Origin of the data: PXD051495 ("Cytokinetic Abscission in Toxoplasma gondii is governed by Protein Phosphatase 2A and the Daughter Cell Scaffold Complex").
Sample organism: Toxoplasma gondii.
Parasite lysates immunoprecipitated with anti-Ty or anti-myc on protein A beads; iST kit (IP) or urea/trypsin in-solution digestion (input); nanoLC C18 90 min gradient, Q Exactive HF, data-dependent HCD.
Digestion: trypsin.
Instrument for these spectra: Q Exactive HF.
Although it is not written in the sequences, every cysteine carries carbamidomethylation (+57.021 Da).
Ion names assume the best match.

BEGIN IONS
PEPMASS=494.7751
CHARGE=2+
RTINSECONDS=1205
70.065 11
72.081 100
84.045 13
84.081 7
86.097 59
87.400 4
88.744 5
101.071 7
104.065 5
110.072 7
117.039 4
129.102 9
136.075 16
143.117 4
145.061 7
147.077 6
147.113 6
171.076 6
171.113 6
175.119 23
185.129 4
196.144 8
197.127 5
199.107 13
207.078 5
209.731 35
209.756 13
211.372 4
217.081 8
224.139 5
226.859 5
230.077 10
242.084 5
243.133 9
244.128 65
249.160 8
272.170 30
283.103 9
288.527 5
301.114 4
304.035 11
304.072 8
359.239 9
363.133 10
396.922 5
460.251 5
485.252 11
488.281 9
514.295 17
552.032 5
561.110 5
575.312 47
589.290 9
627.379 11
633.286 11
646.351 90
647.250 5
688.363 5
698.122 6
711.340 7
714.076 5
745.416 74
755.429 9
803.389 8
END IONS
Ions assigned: 175.12 y_1, 359.24 y_3, 488.28 y_4, 575.31 y_5, 646.35 y_6, 745.42 y_7, 145.06 b_2, 244.13 b_3, 143.12 int(VA-CO), 171.11 int(VA), 185.13 int(AI), 217.08 int(SE), 72.08 imm V, 84.05 imm E-H2O, 86.10 imm L/I
Proposed sequence: SGVVASEAIR
Certainty: 99%
Modifications: none
Calculated mass: 987.5349 Da
Precursor mass error: +0.7 ppm
Matched intensity: 55%
Bonds covered: 7 of 9
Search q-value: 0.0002
From protein: FMP27 C-terminal domain-containing protein (TGME49_208830, A0A125YUV5)
Taxon: Toxoplasma gondii
Order not fixed by the main ion series: S1-G2, A8-I9